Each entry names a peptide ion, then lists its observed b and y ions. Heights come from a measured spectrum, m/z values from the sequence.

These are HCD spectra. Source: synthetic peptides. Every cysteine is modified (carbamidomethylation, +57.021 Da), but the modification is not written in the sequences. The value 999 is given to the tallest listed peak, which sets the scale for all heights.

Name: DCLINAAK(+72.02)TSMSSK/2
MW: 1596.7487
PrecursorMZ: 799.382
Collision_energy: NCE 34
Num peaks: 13
147.113 115 y1
234.145 91 y2
321.177 197 y3
452.217 132 y4
539.249 268 y5
640.297 446 y6
840.413 302 y7
911.450 506 y8
982.487 423 y9
1096.530 999 y10
1209.614 371 y11
1277.586 65 b11
1322.698 99 y12

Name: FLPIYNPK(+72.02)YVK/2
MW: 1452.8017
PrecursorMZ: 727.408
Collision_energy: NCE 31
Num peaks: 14
147.113 294 y1
246.181 102 y2
261.160 210 b2
358.213 82 b3
409.245 66 y3
492.263 62 y7++
548.805 28 y8++
597.332 798 y9++
609.361 29 y4
706.413 639 y5
820.456 322 y6
983.520 999 y7
1096.604 167 y8
1193.656 230 y9

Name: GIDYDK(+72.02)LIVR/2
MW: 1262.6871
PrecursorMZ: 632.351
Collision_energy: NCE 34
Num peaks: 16
171.113 323 b2
175.119 273 y1
274.187 253 y2
286.140 257 b3
350.739 7 y5++
387.271 242 y3
408.253 8 y6++
449.203 7 b4
489.785 18 y7++
500.355 280 y4
564.230 12 b5
700.472 521 y5
764.346 18 b6
815.499 633 y6
978.562 489 y7
1093.589 999 y8

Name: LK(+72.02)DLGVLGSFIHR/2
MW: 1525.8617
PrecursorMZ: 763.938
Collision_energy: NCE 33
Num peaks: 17
175.119 383 y1
312.178 213 y2
314.207 407 b2
425.262 69 y3
429.234 867 b3
542.318 76 b4
572.330 96 y4
599.340 83 b5
659.362 111 y5
698.408 32 b6
707.396 39 y12++
716.384 695 y6
829.468 968 y7
928.536 276 y8
985.558 964 y9
1098.642 484 y10
1213.669 999 y11

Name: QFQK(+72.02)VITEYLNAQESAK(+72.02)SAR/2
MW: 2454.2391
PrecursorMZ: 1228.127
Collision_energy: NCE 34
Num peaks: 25
175.119 239 y1
246.156 60 y2
276.134 196 b2
333.188 223 y3
404.193 581 b3
533.304 148 y4
604.309 305 b4
691.373 339 y6
703.377 177 b5
816.461 52 b6
820.400 206 y14++
820.416 206 y7
948.474 264 y8
1019.512 366 y9
1046.552 33 b8
1133.555 655 y10
1164.098 42 y19++
1209.615 31 b9
1246.639 559 y11
1409.702 687 y12
1538.745 365 y13
1639.792 999 y14
1752.876 753 y15
1851.912 233 b15
1851.945 233 y16

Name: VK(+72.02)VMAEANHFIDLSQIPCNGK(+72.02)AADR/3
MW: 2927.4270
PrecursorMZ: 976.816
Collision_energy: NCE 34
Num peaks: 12
175.119 400 y1
300.192 999 b2
361.183 76 y3
399.260 377 b3
432.220 98 y4
632.336 43 y5
689.358 115 y6
714.353 157 b12++
803.401 208 y7
1052.519 69 b9
1199.588 85 b10
1312.672 134 b11

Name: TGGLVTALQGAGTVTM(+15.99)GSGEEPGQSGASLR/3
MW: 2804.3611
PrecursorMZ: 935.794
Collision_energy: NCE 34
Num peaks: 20
159.076 47 b2
175.119 184 y1
216.098 126 b3
288.203 46 y2
329.182 161 b4
375.235 65 y3
428.250 62 b5
436.733 117 y9++
503.294 95 y5
590.326 193 y6
600.335 70 b7
713.419 56 b8
718.384 50 y7
775.406 112 y8
872.458 999 y9
1001.501 108 y10
1130.544 81 y11
1187.565 165 y12
1274.597 51 y13
1331.619 176 y14

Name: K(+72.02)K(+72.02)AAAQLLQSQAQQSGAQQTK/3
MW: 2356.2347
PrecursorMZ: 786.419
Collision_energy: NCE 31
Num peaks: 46
147.113 236 y1
201.123 38 b2++
248.160 278 y2
272.160 24 b4++
307.679 39 b5++
316.672 11 y6++
360.188 33 y7++
371.708 290 b6++
376.219 232 y3
401.239 330 b2
424.217 74 y8++
428.250 441 b7++
472.277 200 b3
484.792 357 b8++
504.278 119 y4
523.765 9 y10++
543.314 332 b4
575.315 172 y5
592.338 152 b10++
614.351 260 b5
631.310 19 y12++
632.336 385 y6
656.367 142 b11++
691.886 56 b12++
695.339 15 y13++
719.368 665 y7
742.409 874 b6
755.915 42 b13++
819.944 37 b14++
847.427 345 y8
855.493 999 b7
891.971 17 b16++
943.490 8 y18++
968.578 273 b8
975.485 346 y9
991.519 30 b18++
1046.522 513 y10
1096.636 51 b9
1174.581 47 y11
1183.668 9 b10
1261.613 391 y12
1382.764 5 b12
1389.672 73 y13
1502.756 5 y14
1510.822 10 b13
1725.913 21 b15

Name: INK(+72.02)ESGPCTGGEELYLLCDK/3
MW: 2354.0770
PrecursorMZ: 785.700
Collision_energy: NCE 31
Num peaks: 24
147.113 999 y1
228.134 700 b2
262.140 819 y2
324.673 96 y5++
406.205 30 y6++
422.170 114 y3
428.250 447 b3
527.268 81 y8++
535.254 83 y4
557.293 173 b4
699.334 257 y12++
701.346 334 b6
779.350 702 y13++
811.402 102 y6
910.922 39 b16++
924.486 394 y7
964.424 45 y17++
1047.479 34 b18++
1053.529 193 y8
1059.478 30 b9
1064.482 340 y18++
1116.499 30 b10
1296.614 131 y11
1654.745 17 y14

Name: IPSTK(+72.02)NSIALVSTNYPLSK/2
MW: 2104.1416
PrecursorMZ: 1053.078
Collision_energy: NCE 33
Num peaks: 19
147.113 115 y1
211.144 246 b2
234.145 313 y2
298.176 150 b3
347.229 96 y3
444.282 999 y4
599.340 109 b5
607.345 247 y5
721.388 128 y6
800.415 132 b7
822.436 147 y7
909.468 277 y8
984.536 247 b9
1008.536 233 y9
1121.620 251 y10
1192.657 420 y11
1305.741 163 y12
1392.773 116 y13
1807.980 113 y16

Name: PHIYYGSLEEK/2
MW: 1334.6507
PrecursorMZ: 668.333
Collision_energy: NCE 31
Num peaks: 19
147.113 227 y1
235.119 999 b2
276.155 174 y2
348.203 86 b3
366.179 6 b6++
518.282 45 y4
551.277 7 y9++
605.314 96 y5
619.806 212 y10++
662.336 148 y6
674.330 33 b5
731.351 38 b6
818.383 53 b7
825.399 192 y7
931.467 86 b8
988.462 268 y8
1101.546 189 y9
1189.552 9 b10
1238.605 27 y10

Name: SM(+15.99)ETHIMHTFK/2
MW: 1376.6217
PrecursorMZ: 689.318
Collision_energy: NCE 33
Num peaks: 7
147.113 841 y1
235.075 385 b2
294.181 999 y2
395.229 563 y3
532.288 478 y4
663.328 404 y5
846.348 543 b7